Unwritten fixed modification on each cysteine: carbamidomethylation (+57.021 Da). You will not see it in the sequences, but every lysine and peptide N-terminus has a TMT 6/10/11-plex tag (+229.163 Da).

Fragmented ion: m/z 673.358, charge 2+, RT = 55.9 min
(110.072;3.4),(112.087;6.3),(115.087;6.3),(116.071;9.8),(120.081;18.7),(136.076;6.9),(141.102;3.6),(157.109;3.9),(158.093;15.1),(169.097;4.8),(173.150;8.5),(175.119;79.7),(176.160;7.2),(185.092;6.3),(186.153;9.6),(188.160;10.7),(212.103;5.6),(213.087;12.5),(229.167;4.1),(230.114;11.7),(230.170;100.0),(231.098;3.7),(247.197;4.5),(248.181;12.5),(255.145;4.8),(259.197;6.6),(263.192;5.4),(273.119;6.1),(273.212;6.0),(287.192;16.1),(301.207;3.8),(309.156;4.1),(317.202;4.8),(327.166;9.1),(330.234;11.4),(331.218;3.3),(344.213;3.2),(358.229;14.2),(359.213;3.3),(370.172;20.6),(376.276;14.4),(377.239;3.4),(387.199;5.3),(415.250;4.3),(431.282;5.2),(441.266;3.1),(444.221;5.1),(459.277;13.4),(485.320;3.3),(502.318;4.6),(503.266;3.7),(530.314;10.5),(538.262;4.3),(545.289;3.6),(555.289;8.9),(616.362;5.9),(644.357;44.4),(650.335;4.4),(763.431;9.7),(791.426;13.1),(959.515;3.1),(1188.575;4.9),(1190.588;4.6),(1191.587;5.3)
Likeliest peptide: GATANFPAPDR (prob. 99%)
Modifications: only the fixed ones | Calculated mass: 1344.6989 Da | Cleavages seen: 8 of 10 | Order taken from the database: P7-A8, P9-D10
Ions assigned:
- immonium R-NH3, 112.087
- immonium F, 120.081
- PA-CO internal, 141.102
- y1-H2O, 157.109
- y1-NH3, 158.093
- PA internal, 169.097
- y1, 175.119
- PD-CO internal, 185.092
- PD internal, 213.087
- intact tag, 230.170
- a1, 259.197
- y2-NH3, 273.119
- b1, 287.192
- a2, 330.234
- b2, 358.229
- y3-NH3, 370.172
- y3, 387.199
- a3, 431.282
- b3-H2O, 441.266
- y8²⁺, 444.221
- b3, 459.277
- a4, 502.318
- b4, 530.314
- y5-NH3, 538.262
- y5, 555.289
- a5, 616.362
- b5, 644.357
- a6, 763.431
- b6, 791.426
- b8, 959.515

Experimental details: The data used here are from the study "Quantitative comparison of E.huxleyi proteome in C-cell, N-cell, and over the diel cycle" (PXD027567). Material from Emiliania huxleyi was analysed. Proteolytic enzyme: trypsin. Measured on Q Exactive HF (HCD).